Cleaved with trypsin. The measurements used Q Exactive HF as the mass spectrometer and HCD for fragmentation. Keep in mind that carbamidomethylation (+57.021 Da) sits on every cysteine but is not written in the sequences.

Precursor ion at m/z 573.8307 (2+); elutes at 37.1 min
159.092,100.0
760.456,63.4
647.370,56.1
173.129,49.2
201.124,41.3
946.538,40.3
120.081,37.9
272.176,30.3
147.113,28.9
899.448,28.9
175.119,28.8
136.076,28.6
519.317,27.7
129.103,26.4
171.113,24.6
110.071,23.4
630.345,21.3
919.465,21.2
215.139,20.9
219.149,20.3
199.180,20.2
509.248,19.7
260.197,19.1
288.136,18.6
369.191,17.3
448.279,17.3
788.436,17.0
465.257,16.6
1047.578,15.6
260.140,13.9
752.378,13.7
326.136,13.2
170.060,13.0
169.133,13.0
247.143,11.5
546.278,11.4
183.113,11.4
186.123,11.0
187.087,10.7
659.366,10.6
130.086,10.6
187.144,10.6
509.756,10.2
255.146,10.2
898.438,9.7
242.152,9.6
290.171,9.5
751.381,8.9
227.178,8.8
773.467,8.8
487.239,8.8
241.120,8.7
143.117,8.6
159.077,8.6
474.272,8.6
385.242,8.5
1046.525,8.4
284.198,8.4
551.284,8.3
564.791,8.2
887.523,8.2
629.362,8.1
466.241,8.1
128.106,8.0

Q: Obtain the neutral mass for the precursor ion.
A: 1145.647 Da, the result of (m/z minus 1.00728) times 2.

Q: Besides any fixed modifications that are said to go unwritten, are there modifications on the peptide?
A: No, there is none to report.

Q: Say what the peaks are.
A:
147.113 y1 +K
260.197 y2 +L
448.279 y4 +ST
519.317 y5 +A
647.370 y6 +Q
760.456 y7 +I
946.538 y8 +W
1047.578 y9 +T
201.124 b2 +VT
129.103 y1-H2O
130.086 y1-NH3
629.362 y6-H2O
630.345 y6-NH3
465.257 y8-NH3++
183.113 b2-H2O
369.191 b3-H2O
173.129 a2
159.077 internal-AS
187.144 internal-TL-CO
215.139 internal-TL
242.152 internal-IQ
260.140 internal-TW-CO
288.136 internal-TW
159.092 W immonium

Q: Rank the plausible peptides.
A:
  VTWIQASTLK | 99%

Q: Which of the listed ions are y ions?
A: y1, y2, y4, y5, y6, y7, y8 and y9.

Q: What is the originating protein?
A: Xanthine dehydrogenase/oxidase (XDH, P80457), residues 234 to 243.

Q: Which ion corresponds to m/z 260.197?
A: What appears at m/z 260.197 is y2, namely the last 2 residues (LK), charge 1+.